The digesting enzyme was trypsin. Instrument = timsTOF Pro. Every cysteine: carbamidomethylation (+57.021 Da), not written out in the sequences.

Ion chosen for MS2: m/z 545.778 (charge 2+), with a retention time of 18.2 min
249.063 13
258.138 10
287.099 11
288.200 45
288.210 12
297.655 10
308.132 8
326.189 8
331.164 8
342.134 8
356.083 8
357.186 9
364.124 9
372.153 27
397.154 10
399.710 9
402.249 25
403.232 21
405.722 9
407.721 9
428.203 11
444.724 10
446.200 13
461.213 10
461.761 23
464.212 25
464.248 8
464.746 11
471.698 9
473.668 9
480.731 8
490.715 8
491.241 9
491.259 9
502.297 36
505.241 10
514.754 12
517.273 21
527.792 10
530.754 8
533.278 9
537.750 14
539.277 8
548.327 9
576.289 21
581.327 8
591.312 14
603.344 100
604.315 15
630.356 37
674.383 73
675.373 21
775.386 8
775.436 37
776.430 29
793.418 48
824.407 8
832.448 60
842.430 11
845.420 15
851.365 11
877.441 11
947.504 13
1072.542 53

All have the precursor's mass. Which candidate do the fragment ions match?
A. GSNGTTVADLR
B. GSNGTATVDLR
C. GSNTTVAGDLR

B
How many b and y ions does each candidate match? 6 for A, 8 for B and 5 for C.

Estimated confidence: 99%
Annotated peaks: y5 (603.344), y6 (674.383), y8 (832.448), y2 (288.200), y7 (775.436), y4 (502.297), y3 (403.232), y10^2 (517.273), y9-H2O^2 (464.746), y8-H2O^2 (407.721)